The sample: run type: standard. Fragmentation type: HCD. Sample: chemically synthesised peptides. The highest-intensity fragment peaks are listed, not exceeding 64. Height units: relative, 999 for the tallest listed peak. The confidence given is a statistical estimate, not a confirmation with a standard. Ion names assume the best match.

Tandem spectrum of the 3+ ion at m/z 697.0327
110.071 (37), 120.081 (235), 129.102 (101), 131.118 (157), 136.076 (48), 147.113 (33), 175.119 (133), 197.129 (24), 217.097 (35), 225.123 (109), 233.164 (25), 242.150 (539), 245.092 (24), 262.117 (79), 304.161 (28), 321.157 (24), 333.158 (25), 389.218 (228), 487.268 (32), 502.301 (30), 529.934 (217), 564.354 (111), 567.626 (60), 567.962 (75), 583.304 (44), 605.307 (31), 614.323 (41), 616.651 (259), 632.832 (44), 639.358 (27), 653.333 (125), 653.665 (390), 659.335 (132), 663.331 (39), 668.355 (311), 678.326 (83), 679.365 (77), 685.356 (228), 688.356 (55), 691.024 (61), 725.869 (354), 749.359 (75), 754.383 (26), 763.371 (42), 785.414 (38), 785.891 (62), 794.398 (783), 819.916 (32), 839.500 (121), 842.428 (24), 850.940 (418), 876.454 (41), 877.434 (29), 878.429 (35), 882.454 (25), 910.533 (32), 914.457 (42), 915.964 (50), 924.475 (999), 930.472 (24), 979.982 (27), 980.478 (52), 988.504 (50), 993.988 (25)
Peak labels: 175.12 = y1 +R, 564.35 = y4 +LLY, 679.37 = y5 +D, 794.40 = y6 +D, 583.30 = y9²⁺ +QSR, 632.83 = y10²⁺ +V, 668.36 = y11²⁺ +A, 725.87 = y12²⁺ +D, 850.94 = y14²⁺ +LH, 567.63 = y14³⁺, 924.48 = y15²⁺ +F, 616.65 = y15³⁺, 988.50 = y16²⁺ +Q, 659.34 = y16³⁺, 242.15 = b2 +LQ, 389.22 = b3 +F, 502.30 = b4 +L, 639.36 = b5 +H, 754.38 = b6 +D, 763.37 = b13²⁺, 819.92 = b14²⁺ +L, 876.45 = b15²⁺ +L, 321.16 = y2-NH3, 785.89 = y13-NH3²⁺, 842.43 = y14-NH3²⁺, 915.96 = y15-NH3²⁺, 979.98 = y16-NH3²⁺, 225.12 = b2-NH3, 691.02 = precursor-H2O³⁺, 110.07 = immonium H, 120.08 = immonium F, 136.08 = immonium Y, 567.96 = y14³⁺+i, 980.48 = y16-NH3²⁺+i
Assignment: LQFLHDAVQSRDDLLYR, 0.99
Modified residues: none | Theoretical neutral mass: 2088.0752 Da | Precursor error: +0.5 ppm | Matched intensity: 71% | Bond coverage: 14 of 16 | Measured neutral mass: 2088.076 Da